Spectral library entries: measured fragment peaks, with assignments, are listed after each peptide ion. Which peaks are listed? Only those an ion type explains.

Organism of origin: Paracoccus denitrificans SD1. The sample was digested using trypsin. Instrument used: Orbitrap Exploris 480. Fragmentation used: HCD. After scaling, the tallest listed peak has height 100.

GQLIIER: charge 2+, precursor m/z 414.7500
84.0451 (Intensität 12) immonium E-H2O
86.0970 (Intensität 100) immonium L/I
101.0714 (Intensität 4) immonium Q
102.0556 (Intensität 8) immonium E
158.0924 (Intensität 5) a2
169.0606 (Intensität 14) b2-NH3
175.1189 (Intensität 29) y1
186.0873 (Intensität 35) b2
299.1710 (Intensität 5) b3
417.2459 (Intensität 15) y3
530.3296 (Intensität 23) y4
643.4119 (Intensität 22) y5
Posterior probability: 95%